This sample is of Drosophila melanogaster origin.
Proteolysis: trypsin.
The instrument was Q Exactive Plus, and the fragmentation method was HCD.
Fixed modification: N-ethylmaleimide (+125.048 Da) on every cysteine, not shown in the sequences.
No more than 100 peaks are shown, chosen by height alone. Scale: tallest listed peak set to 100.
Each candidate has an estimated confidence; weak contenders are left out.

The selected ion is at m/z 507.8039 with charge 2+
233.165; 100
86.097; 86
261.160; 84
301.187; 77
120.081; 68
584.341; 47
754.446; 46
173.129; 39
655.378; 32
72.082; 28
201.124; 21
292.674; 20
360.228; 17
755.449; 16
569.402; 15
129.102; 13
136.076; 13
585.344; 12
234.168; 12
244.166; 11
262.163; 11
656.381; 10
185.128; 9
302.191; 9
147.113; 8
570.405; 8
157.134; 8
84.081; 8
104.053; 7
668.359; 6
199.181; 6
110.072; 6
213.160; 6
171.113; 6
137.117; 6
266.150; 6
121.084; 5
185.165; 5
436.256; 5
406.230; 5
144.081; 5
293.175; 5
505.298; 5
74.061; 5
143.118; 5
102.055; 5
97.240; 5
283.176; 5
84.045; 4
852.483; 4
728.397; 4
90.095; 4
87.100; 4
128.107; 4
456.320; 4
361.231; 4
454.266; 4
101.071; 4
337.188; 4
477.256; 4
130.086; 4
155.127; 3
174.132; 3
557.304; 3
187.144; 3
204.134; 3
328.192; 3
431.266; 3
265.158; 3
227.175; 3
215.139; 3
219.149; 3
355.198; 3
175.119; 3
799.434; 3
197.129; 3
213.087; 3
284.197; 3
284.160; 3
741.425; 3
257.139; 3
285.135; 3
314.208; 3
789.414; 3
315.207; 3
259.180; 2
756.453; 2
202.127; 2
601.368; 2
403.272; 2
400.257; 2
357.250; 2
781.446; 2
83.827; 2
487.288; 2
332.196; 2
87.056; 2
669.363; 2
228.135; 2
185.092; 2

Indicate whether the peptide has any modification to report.
No modifications to list.

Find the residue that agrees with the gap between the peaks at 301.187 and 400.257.
Observed difference: 99.070. Matching residue: valine (V). Residue mass: 99.068.

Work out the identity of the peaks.
147.113 y1, 204.134 y2, 301.187 y3, 400.257 y4, 487.288 y5, 584.341 y6, 292.674 y6^2, 655.378 y7, 328.192 y7^2, 754.446 y8, 261.160 b2, 360.228 b3, 431.266 b4, 129.102 y1-H2O, 130.086 y1-NH3, 283.176 y3-H2O, 284.160 y3-NH3, 233.165 a2, 403.272 a4, 143.118 int(VA-CO), 171.113 int(VA), 185.092 int(PS), 185.165 int(LV-CO), 197.129 int(VP), 213.160 int(LV), 284.197 int(LVA), 355.198 int(VAPS), 72.082 immonium V, 84.081 immonium K-NH3, 86.097 immonium L/I, 120.081 immonium F, 87.100 immonium L/I iso1, 121.084 immonium F iso1, 234.168 a2 iso1, 262.163 b2 iso1, 293.175 y6^2 iso1, 302.191 y3 iso1, 361.231 b3 iso1, 585.344 y6 iso1, 656.381 y7 iso1, 755.449 y8 iso1, 756.453 y8 iso2

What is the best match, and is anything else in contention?
FLVAPSVPGK
Conf.: confident
Likely co-fragmented peptide: TKNNVLALYVTSAK [z=3] - 406.230 y4, 505.298 y5, 557.304 b5, 668.359 y6, 741.425 b7, 781.446 y7, 852.483 y8